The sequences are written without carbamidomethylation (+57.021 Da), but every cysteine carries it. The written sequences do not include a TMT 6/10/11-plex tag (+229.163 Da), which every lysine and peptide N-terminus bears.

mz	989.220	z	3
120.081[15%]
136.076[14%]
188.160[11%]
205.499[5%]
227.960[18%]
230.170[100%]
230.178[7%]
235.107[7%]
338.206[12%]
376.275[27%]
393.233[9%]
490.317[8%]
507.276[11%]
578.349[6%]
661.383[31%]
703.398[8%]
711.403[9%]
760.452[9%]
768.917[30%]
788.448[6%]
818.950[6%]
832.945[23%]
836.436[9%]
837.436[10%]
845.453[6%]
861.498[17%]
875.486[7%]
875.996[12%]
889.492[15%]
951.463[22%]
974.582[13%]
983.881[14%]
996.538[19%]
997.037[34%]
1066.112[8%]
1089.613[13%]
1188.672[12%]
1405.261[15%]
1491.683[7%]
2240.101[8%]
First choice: YNTIDDLKDQIVDLTVGNNK - 99%
Formula: C122[13C]12H220N29[15N]3O42 | Monoisotopic mass: 2964.6377 Da | Explained intensity: 71% | Bonds covered: 15 of 19 | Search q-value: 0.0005 | Order not fixed by the main ion series: T3-D5, L7-K8, G17-N18
Fragment assignments: 376.275 is y1; 490.317 is y2; 661.383 is y4; 760.452 is y5; 861.498 is y6; 974.582 is y7; 1089.613 is y8; 1188.672 is y9; 393.233 is b1; 507.276 is b2; 836.436 is b5; 951.463 is b6; 711.403 is b8++; 768.917 is b9++; 832.945 is b10++; 889.492 is b11++; 996.538 is b13++; 703.398 is b4-H2O; 136.076 is Y immonium; 230.170 is whole tag; 997.037 is b13++ isotope

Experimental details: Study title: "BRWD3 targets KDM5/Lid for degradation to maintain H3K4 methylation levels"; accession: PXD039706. Source organism: Drosophila melanogaster. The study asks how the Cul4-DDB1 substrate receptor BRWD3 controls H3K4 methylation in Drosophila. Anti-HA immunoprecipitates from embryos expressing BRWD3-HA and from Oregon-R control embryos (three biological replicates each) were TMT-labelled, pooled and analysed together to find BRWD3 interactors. The sample: material: embryos; time: 18-24 h after egg laying; extract: anti-HA immunoprecipitation; mixed conditions: BRWD3-HA IP and Oregon-R control IP, 3 replicates each. Cleaved with trypsin. Peptides were fragmented with HCD and the spectra were recorded on Orbitrap Fusion.